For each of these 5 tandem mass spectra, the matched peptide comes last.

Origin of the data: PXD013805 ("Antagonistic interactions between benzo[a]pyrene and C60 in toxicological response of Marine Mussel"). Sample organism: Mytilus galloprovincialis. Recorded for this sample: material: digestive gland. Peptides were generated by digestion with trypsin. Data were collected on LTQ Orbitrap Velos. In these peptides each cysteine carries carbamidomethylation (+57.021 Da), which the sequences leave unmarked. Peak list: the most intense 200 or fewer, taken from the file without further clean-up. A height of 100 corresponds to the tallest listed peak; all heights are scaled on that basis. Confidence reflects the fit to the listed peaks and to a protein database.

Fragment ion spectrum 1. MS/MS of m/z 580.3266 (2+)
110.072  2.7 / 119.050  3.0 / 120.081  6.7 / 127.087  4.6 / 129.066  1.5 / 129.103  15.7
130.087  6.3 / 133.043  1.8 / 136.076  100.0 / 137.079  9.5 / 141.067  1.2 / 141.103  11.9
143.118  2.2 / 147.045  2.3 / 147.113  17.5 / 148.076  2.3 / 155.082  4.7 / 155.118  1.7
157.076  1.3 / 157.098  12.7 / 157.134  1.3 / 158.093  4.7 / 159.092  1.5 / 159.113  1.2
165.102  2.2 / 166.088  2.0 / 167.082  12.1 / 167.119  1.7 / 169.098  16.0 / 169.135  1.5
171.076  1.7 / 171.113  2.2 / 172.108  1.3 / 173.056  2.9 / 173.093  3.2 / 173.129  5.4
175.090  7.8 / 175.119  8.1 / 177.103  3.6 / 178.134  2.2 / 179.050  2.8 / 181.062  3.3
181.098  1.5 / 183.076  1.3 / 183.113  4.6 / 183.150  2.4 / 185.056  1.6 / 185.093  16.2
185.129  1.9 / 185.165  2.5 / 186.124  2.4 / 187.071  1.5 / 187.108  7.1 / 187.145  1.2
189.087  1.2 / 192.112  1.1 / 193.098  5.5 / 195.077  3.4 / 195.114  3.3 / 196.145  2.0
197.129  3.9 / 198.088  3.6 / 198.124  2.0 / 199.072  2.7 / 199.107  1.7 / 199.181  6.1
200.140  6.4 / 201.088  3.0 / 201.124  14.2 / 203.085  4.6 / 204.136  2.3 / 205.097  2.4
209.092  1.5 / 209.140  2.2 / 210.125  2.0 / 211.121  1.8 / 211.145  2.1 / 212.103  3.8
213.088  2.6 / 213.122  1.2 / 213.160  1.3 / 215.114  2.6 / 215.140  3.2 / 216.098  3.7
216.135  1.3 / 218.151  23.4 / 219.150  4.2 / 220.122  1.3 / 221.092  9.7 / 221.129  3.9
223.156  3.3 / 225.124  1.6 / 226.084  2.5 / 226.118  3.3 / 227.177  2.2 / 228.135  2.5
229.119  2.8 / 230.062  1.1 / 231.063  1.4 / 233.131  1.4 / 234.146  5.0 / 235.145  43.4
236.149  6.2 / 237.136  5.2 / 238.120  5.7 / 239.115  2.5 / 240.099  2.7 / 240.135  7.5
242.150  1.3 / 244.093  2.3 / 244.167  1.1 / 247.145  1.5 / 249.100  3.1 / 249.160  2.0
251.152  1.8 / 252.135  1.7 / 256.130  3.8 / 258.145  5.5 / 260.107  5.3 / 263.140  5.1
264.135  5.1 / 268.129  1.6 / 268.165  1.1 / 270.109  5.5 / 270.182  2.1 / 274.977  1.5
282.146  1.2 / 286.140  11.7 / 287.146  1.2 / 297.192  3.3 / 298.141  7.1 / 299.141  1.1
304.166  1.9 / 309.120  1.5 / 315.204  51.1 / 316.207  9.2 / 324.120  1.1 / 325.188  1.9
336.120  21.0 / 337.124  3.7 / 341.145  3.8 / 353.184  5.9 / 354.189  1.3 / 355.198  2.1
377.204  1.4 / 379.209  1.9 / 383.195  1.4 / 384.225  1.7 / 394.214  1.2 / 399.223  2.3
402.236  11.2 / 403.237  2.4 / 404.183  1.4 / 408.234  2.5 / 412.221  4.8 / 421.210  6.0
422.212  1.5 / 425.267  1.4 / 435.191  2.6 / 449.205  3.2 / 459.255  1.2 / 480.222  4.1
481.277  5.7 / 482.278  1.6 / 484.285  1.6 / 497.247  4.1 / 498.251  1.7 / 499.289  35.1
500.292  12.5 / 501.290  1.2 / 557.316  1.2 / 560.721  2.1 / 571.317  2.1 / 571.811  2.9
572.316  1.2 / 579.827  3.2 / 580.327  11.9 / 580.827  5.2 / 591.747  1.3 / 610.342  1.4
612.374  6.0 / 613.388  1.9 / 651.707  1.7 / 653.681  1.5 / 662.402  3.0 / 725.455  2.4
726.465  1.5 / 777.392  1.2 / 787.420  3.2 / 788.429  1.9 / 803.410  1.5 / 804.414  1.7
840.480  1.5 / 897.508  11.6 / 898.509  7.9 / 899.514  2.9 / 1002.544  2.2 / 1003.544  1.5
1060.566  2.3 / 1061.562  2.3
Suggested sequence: VYGDIIPSPAK (0.99)
Modifications: none
Precursor mass error: +8.8 ppm
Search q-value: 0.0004
Neutral mass: 1158.639 Da
Residues whose order the peaks leave open: none
Ion assignments:
  136.076 imm. Y
  315.204 y3
  235.145 a2
  499.289 y5
  218.151 y2
  336.120 internal-YGD
  147.113 y1
  185.093 internal-PS
  169.098 internal-PA
  129.103 y1-18
  201.124 y2-17
  157.098 internal-PS-28
  500.292 y5 iso1
  167.082 internal-PS-18
  141.103 internal-PA-28
  580.327 prec^2
  286.140 internal-GDI
  897.508 y9
  402.236 y4
  221.092 internal-YG
  137.079 imm. Y iso1
  316.207 y3 iso1
  898.509 y9 iso1
  200.140 y2-18
  130.087 y1-17
  236.149 a2 iso1
  199.181 internal-II-28
  612.374 y6
  353.184 internal-PSPA
  481.277 y5-18
  238.120 internal-SPA-18
  193.098 internal-YG-28
  580.827 prec^2 iso1
  263.140 b2
  264.135 internal-PSP-18
  256.130 internal-SPA
  337.124 internal-YGD iso1
  297.192 y3-18
  449.205 internal-YGDI
  899.514 y9 iso2
  173.056 internal-GD
  571.811 prec-17^2
  229.119 internal-DI
  435.191 b4
  725.455 y7
  183.150 internal-IP-28
  403.237 y4 iso1
  1061.562 y10 iso1
  399.223 internal-GDII
  1060.566 y10
  227.177 internal-II
  211.145 internal-IP
  571.317 prec-18^2
  384.225 y4-18
  482.278 y5-18 iso1
  726.465 y7 iso1
  840.480 y8
  354.189 internal-PSPA iso1
  572.316 prec-17^2 iso1
  282.146 internal-PSP
  287.146 internal-GDI iso1

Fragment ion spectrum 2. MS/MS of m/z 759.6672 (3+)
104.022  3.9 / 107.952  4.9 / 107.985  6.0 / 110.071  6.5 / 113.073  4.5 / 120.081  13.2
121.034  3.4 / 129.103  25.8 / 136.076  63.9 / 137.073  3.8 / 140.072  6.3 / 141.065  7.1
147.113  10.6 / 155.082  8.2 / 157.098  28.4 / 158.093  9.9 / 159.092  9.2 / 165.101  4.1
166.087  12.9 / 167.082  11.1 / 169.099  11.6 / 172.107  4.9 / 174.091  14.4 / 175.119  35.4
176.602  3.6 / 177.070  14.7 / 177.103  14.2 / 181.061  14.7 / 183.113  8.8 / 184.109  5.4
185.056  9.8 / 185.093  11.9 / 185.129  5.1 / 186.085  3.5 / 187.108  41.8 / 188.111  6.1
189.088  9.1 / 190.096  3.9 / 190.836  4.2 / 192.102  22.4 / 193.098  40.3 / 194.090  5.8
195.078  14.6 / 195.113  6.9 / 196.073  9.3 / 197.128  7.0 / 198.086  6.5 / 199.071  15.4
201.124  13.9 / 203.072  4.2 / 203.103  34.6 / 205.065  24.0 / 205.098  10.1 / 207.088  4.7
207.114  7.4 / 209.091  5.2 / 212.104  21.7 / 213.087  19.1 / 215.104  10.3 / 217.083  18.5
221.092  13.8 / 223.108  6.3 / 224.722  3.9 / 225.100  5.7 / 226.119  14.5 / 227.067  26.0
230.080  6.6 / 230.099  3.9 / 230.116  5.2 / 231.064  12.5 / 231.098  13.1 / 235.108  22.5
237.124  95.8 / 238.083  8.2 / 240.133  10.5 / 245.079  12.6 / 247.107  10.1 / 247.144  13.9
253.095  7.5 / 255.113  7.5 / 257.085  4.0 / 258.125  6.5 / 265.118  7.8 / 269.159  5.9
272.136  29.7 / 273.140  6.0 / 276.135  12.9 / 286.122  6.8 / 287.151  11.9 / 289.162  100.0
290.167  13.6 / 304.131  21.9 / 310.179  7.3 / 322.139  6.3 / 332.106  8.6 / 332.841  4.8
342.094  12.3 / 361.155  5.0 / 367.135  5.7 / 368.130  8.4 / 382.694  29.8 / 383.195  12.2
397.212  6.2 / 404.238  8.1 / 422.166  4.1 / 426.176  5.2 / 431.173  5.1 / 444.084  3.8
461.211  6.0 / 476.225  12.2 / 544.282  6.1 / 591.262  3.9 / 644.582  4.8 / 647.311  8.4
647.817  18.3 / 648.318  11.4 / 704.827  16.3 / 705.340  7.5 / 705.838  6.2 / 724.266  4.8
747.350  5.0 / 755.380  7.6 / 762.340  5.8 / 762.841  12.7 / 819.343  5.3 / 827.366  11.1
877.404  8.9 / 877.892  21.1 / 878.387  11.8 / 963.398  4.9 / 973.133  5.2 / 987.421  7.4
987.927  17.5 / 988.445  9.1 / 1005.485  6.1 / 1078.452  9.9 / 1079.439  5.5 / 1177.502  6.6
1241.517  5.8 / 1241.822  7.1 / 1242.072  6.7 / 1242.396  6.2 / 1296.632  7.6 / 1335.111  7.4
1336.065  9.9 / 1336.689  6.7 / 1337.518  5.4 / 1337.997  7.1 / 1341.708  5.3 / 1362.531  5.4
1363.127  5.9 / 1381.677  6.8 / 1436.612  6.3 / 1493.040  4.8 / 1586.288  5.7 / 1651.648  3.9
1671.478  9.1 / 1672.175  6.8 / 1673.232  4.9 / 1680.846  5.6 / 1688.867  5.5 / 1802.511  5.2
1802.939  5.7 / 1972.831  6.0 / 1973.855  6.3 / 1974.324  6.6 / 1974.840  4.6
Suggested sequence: GVM[+15.9949]GYTEDDVVSEDFRGDNR (0.90)
Modifications: oxidation on M3
Precursor mass error: +6.4 ppm
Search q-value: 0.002
From protein: Glyceraldehyde-3-phosphate dehydrogenase (MGAL_10B004219, A0A8B6DZ81)
Location: 270-289
Neutral mass: 2275.980 Da
Residues whose order the peaks leave open: G1-V2, Y5-E7, V10-D14, F15-R16, G17-D18
Ion assignments:
  289.162 y2
  136.076 imm. Y
  175.119 y1
  382.694 y6^2
  272.136 y2-17
  157.098 b2
  129.103 a2
  304.131 b3
  704.827 y12^2
  290.167 y2 iso1
  120.081 imm. F
  276.135 a3
  383.195 y6^2 iso1
  476.225 internal-DFRG
  240.133 b3-64
  1078.452 y9-17
  158.093 y1-17
  332.106 internal-SED
  368.130 internal-M[+15.9949]GY
  647.311 y11^2
  987.421 y17^2
  286.122 b3-18
  322.139 internal-GYT
  273.140 y2-17 iso1
  461.211 y4
  762.340 y13^2
  747.350 y6-17
  361.155 b4

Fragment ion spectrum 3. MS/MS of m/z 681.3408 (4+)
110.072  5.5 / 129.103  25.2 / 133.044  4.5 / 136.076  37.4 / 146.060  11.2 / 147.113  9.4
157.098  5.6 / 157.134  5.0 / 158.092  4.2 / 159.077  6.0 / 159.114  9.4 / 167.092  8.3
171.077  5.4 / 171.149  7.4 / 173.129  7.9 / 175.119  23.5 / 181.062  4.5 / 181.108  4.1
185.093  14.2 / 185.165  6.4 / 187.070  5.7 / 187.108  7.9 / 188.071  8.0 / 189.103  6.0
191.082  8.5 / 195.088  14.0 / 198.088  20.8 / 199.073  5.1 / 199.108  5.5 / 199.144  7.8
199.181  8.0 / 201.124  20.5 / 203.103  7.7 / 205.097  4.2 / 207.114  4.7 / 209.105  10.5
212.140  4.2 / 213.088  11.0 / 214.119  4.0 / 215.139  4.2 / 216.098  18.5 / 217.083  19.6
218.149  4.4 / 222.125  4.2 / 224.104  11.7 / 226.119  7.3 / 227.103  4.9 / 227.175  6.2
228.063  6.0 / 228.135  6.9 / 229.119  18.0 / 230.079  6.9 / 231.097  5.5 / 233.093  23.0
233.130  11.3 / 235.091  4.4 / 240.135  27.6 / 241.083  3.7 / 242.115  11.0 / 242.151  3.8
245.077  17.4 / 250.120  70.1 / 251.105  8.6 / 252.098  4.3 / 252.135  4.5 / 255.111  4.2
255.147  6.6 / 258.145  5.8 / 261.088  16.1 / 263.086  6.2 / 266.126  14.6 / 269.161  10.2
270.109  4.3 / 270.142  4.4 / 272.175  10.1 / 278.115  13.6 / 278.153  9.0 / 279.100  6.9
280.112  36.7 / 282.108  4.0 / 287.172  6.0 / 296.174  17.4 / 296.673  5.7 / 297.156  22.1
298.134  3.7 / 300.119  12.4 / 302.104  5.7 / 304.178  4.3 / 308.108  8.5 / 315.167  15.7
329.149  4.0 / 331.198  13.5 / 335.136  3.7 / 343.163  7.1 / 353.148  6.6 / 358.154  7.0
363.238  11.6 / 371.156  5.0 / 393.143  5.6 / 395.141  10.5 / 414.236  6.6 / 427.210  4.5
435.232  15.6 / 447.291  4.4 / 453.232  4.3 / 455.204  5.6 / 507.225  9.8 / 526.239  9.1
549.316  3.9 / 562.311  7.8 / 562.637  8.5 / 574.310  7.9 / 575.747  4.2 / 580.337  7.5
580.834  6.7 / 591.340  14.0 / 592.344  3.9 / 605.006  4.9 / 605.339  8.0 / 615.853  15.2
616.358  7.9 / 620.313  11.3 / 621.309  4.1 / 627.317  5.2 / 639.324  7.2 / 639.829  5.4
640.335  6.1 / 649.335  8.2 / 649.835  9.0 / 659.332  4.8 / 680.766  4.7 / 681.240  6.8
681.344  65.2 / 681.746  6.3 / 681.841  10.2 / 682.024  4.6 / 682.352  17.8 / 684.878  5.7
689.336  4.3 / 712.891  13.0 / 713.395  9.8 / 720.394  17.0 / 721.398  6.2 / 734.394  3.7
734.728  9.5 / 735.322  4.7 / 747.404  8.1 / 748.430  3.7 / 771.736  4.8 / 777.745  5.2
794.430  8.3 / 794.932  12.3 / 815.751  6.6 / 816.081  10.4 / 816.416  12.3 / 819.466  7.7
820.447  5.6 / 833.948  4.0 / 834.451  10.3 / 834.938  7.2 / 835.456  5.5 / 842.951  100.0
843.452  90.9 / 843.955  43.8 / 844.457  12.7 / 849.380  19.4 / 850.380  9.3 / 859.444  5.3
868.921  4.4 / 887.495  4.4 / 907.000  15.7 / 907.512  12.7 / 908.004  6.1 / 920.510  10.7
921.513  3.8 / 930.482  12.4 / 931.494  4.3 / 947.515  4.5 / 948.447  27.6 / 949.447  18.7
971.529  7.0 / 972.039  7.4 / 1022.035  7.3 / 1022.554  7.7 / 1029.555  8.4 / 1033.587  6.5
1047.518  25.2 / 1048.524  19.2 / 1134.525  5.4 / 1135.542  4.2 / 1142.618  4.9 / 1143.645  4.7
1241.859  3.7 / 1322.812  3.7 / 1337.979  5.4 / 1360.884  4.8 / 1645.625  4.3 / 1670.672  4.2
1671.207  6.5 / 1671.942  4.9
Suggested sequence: NYDEGTTEKPYGHALVAGIDRYPR (0.99)
Modifications: none
Precursor mass error: +7.1 ppm
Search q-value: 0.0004
From protein: 60S ribosomal protein L27 (MGAL_10B017705, A0A8B6CM15)
Location: 28-51
Neutral mass: 2721.334 Da
Residues whose order the peaks leave open: N1-Y2, G5-T6, G12-H13, L15-V16, A17-G18, I19-D20
Ion assignments:
  842.951 y15^2
  843.452 y15^2 iso1
  250.120 a2
  681.344 prec^4
  843.955 y15^2 iso2
  136.076 imm. Y
  175.119 y1
  296.174 y4^2
  261.088 b2-17
  907.000 y16^2
  435.232 y3
  615.853 y11^2
  266.126 internal-GHA
  591.340 y4
  278.115 b2
  712.891 y13^2
  844.457 y15^2 iso3
  930.482 y8-17
  816.416 y22^3 iso2
  794.932 y14^2 iso1
  816.081 y22^3 iso1
  834.451 y15-17^2
  272.175 y2
  713.395 y13^2 iso1
  734.728 y20^3 iso1
  1029.555 y9-17
  794.430 y14^2
  605.339 y16^3 iso1
  616.358 y11^2 iso1
  574.310 y4-17
  562.311 y15^3
  819.466 y6
  580.337 y10^2
  972.039 y17^2 iso1
  1022.035 y18^2
  639.324 internal-PYGHAL
  971.529 y17^2
  358.154 internal-YGH
  228.135 internal-VAG
  580.834 y10^2 iso1
  255.147 y2-17
  815.751 y22^3
  296.673 y4^2 iso1
  455.204 internal-PYGH
  393.143 b3
  110.072 imm. H
  859.444 y7-17
  1142.618 y10-17
  605.006 y16^3
  947.515 y8
  689.336 y5-17
  158.092 y1-17
  833.948 y15-18^2
  592.344 y4 iso1
  242.151 internal-AGI
  734.394 y20^3

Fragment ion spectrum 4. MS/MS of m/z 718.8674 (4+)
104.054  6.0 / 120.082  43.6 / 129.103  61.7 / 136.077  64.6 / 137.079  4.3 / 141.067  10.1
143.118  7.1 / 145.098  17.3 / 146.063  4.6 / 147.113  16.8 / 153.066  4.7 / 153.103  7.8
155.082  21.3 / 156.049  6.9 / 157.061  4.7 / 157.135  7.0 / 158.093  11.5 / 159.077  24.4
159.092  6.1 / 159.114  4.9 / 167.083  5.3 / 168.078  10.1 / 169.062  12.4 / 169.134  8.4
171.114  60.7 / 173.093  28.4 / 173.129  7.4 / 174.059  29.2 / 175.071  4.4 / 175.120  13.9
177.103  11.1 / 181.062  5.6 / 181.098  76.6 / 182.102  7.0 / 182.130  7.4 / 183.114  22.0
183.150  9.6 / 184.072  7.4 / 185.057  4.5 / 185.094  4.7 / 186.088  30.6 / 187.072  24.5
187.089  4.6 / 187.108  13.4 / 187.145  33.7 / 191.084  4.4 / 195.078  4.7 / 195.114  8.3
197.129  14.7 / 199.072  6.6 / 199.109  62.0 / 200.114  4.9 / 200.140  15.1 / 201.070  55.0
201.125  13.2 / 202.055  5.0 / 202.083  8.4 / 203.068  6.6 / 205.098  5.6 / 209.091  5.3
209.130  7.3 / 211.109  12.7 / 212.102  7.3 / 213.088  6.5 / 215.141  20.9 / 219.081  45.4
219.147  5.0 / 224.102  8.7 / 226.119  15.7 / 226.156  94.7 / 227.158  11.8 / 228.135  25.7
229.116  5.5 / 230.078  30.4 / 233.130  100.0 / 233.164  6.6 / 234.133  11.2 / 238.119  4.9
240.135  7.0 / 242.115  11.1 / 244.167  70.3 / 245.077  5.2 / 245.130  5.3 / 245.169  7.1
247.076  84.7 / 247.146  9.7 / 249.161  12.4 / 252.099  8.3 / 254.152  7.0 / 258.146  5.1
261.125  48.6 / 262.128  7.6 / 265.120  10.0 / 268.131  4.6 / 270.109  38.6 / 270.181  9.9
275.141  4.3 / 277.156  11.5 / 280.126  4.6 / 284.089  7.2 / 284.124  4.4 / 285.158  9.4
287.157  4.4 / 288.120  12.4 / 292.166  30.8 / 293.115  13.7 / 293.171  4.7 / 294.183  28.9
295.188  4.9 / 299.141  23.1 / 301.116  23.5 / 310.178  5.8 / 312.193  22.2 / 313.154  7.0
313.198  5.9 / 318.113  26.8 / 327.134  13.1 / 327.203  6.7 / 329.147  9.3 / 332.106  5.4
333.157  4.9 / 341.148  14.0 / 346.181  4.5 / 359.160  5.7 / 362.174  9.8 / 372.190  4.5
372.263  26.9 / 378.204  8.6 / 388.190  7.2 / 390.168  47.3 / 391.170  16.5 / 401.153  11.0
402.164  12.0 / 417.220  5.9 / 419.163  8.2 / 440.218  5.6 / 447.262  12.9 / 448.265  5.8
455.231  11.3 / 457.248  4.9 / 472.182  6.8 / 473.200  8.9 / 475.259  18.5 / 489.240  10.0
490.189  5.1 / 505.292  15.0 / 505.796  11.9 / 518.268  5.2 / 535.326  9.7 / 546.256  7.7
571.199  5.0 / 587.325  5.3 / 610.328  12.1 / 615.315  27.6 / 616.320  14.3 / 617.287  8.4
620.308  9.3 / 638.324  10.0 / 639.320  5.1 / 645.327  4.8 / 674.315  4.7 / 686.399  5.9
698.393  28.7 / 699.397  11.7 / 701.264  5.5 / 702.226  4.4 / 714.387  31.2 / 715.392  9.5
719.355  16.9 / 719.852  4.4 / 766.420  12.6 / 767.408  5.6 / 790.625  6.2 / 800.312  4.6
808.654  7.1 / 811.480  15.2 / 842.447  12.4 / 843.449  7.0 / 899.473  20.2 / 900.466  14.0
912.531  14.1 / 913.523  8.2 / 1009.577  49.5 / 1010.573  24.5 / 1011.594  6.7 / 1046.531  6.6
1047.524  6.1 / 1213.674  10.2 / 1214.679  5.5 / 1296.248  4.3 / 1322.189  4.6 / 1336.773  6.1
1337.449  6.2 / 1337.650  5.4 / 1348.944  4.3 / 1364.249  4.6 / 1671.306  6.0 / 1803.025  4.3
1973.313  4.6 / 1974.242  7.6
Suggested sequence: MDATANDVPKPYEVQGFPTIYYKPK (0.99)
Modifications: none
Precursor mass error: +8.8 ppm
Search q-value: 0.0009
From protein: Protein disulfide-isomerase (MGAL_10B041861, A0A8B6G1S8)
Location: 420-444
Neutral mass: 2871.440 Da
Residues whose order the peaks leave open: M1-D2, A5-Q15, G16-F17
Ion assignments:
  226.156 y2-18
  247.076 b2
  244.167 y2
  136.077 imm. Y
  129.103 y1-18
  1009.577 y8
  390.168 internal-PYE
  219.081 a2
  120.082 imm. F
  270.109 internal-DAT-18
  714.387 internal-PKPYEV
  294.183 internal-PTI-18
  698.393 y5
  615.315 internal-PKPYE
  372.263 y3
  318.113 b3
  1010.573 y8 iso1
  301.116 internal-AND
  312.193 internal-PTI
  475.259 internal-PTIY
  147.113 y1
  391.170 a4
  811.480 y6
  505.292 y8^2
  616.320 internal-PKPYE iso1
  912.531 y7
  766.420 internal-PTIYYK
  288.120 internal-DAT
  402.164 internal-TAND
  505.796 y8^2 iso1
  227.158 y2-18 iso1
  699.397 y5 iso1
  455.231 internal-YYK
  401.153 b4-18
  1213.674 y10
  489.240 internal-PYEV
  638.324 internal-PTIYY
  535.326 y4
  715.392 internal-PKPYEV iso1
  285.158 internal-VQG
  329.147 internal-NDV
  378.204 internal-TIY
  419.163 b4
  245.169 y2 iso1
  472.182 b5-18
  104.054 imm. M
  313.198 internal-PTI iso1
  359.160 internal-DATA
  440.218 internal-IYY
  1214.679 y10 iso1
  701.264 b7-18
  518.268 internal-KPYE
  295.188 internal-PTI-18 iso1
  333.157 internal-QGF
  674.315 internal-PYEVQG
  346.181 internal-FPT
  137.079 imm. Y iso1

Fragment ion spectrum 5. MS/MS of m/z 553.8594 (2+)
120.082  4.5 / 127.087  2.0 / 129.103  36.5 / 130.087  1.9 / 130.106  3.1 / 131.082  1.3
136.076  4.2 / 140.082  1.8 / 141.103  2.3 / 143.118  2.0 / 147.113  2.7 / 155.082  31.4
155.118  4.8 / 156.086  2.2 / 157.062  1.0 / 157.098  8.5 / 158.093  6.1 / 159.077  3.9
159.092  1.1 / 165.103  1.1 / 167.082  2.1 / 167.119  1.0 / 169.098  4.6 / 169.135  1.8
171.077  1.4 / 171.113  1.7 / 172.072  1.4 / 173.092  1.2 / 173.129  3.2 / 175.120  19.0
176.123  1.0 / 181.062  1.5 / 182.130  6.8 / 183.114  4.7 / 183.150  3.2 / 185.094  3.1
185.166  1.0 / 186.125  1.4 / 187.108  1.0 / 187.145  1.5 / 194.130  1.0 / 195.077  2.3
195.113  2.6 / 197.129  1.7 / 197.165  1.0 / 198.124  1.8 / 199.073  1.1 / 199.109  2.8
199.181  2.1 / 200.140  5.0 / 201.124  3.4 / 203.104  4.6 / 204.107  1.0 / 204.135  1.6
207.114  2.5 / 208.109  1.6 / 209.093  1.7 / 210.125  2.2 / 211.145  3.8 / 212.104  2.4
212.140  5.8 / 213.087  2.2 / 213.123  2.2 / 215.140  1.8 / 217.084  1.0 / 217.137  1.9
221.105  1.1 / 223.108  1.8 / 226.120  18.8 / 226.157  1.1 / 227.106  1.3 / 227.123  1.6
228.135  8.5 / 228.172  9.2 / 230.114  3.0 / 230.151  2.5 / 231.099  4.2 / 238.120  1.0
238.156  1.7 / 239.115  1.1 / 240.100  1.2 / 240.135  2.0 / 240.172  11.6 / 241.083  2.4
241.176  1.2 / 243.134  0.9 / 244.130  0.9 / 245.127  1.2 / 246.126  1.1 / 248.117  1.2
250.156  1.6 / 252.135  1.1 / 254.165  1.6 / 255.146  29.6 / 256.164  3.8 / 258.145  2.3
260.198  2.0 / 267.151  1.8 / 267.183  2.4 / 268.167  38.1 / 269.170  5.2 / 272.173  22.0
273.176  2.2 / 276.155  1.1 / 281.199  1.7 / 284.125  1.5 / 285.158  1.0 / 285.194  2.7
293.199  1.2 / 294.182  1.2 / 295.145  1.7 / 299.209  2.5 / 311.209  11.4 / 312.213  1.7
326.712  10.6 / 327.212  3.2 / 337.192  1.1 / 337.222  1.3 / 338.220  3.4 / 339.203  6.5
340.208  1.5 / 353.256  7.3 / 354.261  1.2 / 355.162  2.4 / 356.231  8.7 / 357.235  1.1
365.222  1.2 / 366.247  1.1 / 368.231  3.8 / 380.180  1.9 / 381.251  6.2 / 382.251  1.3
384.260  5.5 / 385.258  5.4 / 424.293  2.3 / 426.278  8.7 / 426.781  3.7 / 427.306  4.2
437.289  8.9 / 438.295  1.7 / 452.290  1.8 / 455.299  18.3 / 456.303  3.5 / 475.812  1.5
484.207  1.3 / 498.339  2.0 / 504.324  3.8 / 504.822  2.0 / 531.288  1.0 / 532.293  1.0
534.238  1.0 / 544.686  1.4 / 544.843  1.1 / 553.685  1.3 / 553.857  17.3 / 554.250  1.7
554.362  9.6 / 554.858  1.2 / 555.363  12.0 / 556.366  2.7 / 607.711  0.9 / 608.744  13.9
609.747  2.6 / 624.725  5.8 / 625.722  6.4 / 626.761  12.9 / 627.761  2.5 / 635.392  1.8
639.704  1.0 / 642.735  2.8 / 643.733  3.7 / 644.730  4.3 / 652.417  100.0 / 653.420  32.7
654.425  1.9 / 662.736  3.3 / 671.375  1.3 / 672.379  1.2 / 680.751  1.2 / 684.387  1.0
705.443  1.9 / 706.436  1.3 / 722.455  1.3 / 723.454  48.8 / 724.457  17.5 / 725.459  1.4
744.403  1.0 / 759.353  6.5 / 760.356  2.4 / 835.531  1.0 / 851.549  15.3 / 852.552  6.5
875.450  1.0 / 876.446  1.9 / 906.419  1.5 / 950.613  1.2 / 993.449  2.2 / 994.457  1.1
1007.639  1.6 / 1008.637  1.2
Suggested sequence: VGVKAPGIIPR (0.99)
Modifications: none
Precursor mass error: +6.4 ppm
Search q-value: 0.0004
From protein: ATP synthase subunit alpha (MGAL_10B056553, A0A8B6CRC1)
Location: 170-180
Neutral mass: 1105.704 Da
Residues whose order the peaks leave open: P6-G7
Ion assignments:
  652.417 y6
  723.454 y7
  268.167 b6-17^2
  129.103 a2
  653.420 y6 iso1
  155.082 internal-PG
  255.146 y2-17
  272.173 y2
  175.120 y1
  226.120 internal-APG
  455.299 b5
  724.457 y7 iso1
  553.857 prec^2
  851.549 y8
  326.712 y6^2
  554.362 prec^2 iso1
  228.172 a3
  437.289 b5-18
  426.278 y8^2
  356.231 internal-GVKA
  157.098 b2
  852.552 y8 iso1
  339.203 internal-APGI
  381.251 internal-PGII
  158.093 y1-17
  384.260 b4
  385.258 y3
  200.140 internal-KA
  169.098 internal-AP
  427.306 a5
  368.231 y3-17
  256.164 b3
  211.145 internal-IP
  504.324 y10^2
  426.781 y8^2 iso1
  456.303 b5 iso1
  183.150 internal-IP-28
  327.212 y6^2 iso1
  130.106 a2 iso1
  285.194 internal-GVK
  299.209 internal-VKA
  141.103 internal-AP-28
  273.176 y2 iso1
  156.086 internal-PG iso1
  143.118 internal-GI-28
  498.339 y4
  127.087 internal-PG-28
  504.822 y10^2 iso1
  654.425 y6 iso2
  635.392 y6-17
  171.113 internal-GI
  238.156 b3-18
  438.295 b5-18 iso1
  1007.639 y10
  227.123 internal-APG iso1
  475.812 y9^2
  340.208 internal-APGI iso1
  725.459 y7 iso2
  722.455 b8
  382.251 internal-PGII iso1
  1008.637 y10 iso1
  950.613 y9
  357.235 internal-GVKA iso1
  366.247 b4-18
  176.123 y1 iso1